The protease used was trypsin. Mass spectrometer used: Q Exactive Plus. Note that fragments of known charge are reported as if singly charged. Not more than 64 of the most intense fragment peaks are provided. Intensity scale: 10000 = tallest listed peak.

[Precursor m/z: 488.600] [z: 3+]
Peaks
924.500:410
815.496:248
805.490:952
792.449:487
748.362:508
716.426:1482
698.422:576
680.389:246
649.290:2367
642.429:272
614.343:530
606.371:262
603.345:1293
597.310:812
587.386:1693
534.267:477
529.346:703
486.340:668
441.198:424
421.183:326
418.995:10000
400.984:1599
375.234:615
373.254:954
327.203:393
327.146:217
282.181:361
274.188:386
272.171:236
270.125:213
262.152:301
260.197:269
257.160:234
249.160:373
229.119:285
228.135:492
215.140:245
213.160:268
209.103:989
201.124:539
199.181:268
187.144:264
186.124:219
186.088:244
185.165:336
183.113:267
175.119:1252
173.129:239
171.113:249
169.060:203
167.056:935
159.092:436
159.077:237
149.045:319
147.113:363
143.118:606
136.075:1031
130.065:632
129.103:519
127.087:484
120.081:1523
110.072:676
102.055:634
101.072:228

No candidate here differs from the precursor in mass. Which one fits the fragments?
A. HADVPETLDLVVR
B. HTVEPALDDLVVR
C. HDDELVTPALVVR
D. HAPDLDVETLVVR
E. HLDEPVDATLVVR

Answer: D (HAPDLDVETLVVR). Compare the matched b and y ions: 7 for A, 4 for B, 4 for C, 12 for D and 5 for E.

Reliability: very strong
Annotated peaks: 102.055 is imm. E, 110.072 is imm. H, 175.119 is y(1), 209.103 is b(2), 257.160 is y(2)-NH3, 274.188 is y(2), 373.254 is y(3), 421.183 is b(4), 441.198 is int PDLD, 486.340 is y(4), 534.267 is b(5), 587.386 is y(5), 649.290 is b(6), 698.422 is y(6)-H2O, 716.426 is y(6), 748.362 is b(7), 815.496 is y(7)